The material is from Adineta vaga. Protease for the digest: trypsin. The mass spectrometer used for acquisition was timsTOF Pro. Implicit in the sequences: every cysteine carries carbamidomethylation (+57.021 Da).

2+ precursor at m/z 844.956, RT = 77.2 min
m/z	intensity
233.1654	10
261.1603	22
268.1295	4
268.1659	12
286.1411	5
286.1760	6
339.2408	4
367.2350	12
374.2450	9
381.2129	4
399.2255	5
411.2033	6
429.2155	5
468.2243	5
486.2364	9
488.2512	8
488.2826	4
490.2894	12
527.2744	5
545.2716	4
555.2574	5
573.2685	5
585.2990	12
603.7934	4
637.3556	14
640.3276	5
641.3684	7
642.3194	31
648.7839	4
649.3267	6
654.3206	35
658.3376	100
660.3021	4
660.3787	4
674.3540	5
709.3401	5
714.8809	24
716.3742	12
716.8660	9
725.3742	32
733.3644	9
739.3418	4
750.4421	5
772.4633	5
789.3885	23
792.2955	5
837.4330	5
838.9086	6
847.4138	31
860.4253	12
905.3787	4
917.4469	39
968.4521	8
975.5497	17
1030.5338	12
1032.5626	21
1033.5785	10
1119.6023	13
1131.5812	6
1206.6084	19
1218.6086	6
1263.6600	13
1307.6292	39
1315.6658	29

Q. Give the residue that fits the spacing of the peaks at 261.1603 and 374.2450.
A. The difference is 113.0847, which corresponds to leucine or isoleucine (L/I), residue mass 113.0841.

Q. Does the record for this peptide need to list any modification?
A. None.

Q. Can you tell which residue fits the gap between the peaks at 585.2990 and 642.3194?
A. Gap of 57.0204 observed, consistent with residue mass 57.0215 for glycine (G).

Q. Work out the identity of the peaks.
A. 233.1654 (a2) | 261.1603 (b2) | 268.1295 (int PST-H2O) | 286.1411 (int PST) | 374.2450 (b3) | 399.2255 (int IPST) | 488.2512 (y4) | 585.2990 (y5) | 641.3684 (b6-H2O) | 642.3194 (y6) | 649.3267 (y13-H2O++) | 658.3376 (y13++) | 714.8809 (y14++) | 772.4633 (b7) | 789.3885 (y7) | 860.4253 (y8) | 917.4469 (y9) | 1030.5338 (y10) | 1131.5812 (y11) | 1218.6086 (y12) | 1315.6658 (y13)

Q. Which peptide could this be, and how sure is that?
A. LFIPSTIGAFGPESPR (prob. 99%)

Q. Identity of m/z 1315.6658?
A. The peak at m/z 1315.6658 belongs to y13, i.e. the last 13 residues (PSTIGAFGPESPR), charge 1+.

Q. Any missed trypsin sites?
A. Count: 0.